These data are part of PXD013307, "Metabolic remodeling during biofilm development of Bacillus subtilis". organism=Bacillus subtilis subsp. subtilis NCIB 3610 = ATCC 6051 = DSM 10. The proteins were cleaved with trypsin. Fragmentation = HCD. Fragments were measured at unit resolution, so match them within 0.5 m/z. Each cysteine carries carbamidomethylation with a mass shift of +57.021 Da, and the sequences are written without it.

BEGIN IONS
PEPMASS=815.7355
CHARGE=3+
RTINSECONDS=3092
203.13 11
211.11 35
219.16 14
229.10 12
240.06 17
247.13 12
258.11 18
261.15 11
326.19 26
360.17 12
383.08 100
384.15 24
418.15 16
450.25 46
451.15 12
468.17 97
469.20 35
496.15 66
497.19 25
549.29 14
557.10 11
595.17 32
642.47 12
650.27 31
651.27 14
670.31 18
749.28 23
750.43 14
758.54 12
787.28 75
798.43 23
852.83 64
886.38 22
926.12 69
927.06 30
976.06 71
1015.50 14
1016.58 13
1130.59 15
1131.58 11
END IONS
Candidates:
- [Gln->pyro-Glu]-QVDGIVFMGGNITDEHVAEFKR (prob. 99%)
Calculated monoisotopic mass: 2444.1794 Da
Matched intensity: 62%
Source protein: Catabolite control protein A (ccpA, P25144)
Observed mass: 2444.185 Da
Order taken from the database: Q1-V2, G10-T13, A18-E19, F20-R22
What each peak is:
| m/z | ion |
|---|---|
| 211.11 | b2 |
| 326.19 | b3 |
| 383.08 | b4 |
| 384.15 | b4 isotope |
| 450.25 | y3 |
| 451.15 | y3 isotope |
| 496.15 | b5 |
| 497.19 | b5 isotope |
| 595.17 | b6 |
| 650.27 | y5 |
| 651.27 | y5 isotope |
| 749.28 | y6 |
| 750.43 | y6 isotope |
| 758.54 | y13++ |
| 787.28 | y14++ |
| 852.83 | y15++ |
| 886.38 | y7 |
| 926.12 | y16++ |
| 1015.50 | y8 |
| 1130.59 | y9 |
| 1131.58 | y9 isotope |